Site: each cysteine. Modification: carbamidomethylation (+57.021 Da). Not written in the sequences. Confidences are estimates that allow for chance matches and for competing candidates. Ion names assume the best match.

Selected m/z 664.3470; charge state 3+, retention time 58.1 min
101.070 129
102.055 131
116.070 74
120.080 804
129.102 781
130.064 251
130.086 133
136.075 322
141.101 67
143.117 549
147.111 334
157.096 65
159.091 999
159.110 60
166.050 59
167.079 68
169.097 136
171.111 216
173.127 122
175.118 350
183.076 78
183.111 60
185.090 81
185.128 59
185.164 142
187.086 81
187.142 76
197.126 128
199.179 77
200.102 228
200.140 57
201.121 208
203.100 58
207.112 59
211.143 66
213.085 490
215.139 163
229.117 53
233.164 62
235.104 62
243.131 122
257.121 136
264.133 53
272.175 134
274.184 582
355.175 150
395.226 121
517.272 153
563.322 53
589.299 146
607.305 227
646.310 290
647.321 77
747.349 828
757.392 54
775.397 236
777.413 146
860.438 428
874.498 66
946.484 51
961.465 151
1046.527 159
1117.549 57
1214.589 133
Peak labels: immonium W 159.091; y6 747.349; y2 274.184; a2 143.117; y7 860.438; y1 175.118; y5 646.310; internal-PDPPSL 607.305; b2 171.111; y8 1046.527; y4 517.272; internal-PAW 355.175; b8 777.413; y10 1214.589; immonium E 102.055; immonium Q 101.070; internal-PPSL 395.226; y9 1117.549
Rank 1: GLPDPPSLPAWLTEQDVR
Confidence in the match: 99%
PTMs: none
Elemental formula: C90H139N23O28
Precursor neutral mass: 1990.019 Da
Order taken from the database: G1-L2, P3-L8, Q15-D16

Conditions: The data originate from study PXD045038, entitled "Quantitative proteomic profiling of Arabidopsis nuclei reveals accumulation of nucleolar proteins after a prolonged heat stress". Material from Arabidopsis thaliana was analysed. Sample details: strain: Col-0; material: seedling nuclei; time: 15-day-old seedlings; medium: MS medium with 1% sucrose; extract: nuclear protein extract. For digestion, trypsin was used. The data come from Q Exactive Plus.